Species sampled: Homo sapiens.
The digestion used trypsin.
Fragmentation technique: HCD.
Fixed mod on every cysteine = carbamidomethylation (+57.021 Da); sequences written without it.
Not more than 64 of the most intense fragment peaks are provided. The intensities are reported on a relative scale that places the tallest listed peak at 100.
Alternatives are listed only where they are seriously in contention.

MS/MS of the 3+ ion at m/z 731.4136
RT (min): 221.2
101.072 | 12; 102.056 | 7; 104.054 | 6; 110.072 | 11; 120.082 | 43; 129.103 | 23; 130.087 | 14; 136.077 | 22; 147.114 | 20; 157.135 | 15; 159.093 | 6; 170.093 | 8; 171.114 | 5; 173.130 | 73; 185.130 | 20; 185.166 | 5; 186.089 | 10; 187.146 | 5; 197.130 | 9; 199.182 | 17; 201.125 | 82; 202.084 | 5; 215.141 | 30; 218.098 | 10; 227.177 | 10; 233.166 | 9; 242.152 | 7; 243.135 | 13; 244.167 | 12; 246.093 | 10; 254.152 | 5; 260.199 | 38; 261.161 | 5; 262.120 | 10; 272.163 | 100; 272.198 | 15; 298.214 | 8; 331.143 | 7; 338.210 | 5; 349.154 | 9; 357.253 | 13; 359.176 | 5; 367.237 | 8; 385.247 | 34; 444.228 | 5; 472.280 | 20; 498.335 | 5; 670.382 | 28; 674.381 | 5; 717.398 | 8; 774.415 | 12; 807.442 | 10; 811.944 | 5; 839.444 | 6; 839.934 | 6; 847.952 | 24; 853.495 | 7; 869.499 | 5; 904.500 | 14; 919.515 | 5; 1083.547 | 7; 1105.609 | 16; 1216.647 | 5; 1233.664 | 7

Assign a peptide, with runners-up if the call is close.
SLALIFNSLQGQLHPTPDLK
Probability: 99%
Alternative assignments: none found

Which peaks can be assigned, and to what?
Q immonium 101.07, H immonium 110.07, F immonium 120.08, y1-18 129.10, y1-17 130.09, y1 147.11, int. LA-28 157.14, a2 173.13, int. LA 185.13, int. QG 186.09, int. LI-28 199.18, b2 201.13, int. NS 202.08, int. LI 227.18, int. IF-28 233.17, int. LQ 242.15, a3 244.17, b3-18 254.15, y2 260.20, int. IF 261.16, int. FN 262.12, b3 272.16, int. LAL 298.21, int. FNS-18 331.14, int. FNS 349.15, a4 357.25, b4-18 367.24, b4 385.25, y4 472.28, b5 498.34, y6 670.38, y13^2 717.40, y14^2 774.42, y7 807.44, y15-17^2 839.44, y15^2 847.95, y16^2 904.50, y10 1105.61, y11-17 1216.65, y11 1233.66

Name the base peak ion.
For m/z 272.163, the assignment is b3: the first 3 residues (SLA), charge 1+.

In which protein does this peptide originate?
Kinesin-like protein KIF20A (KIF20A, O95235), residues 183 to 202.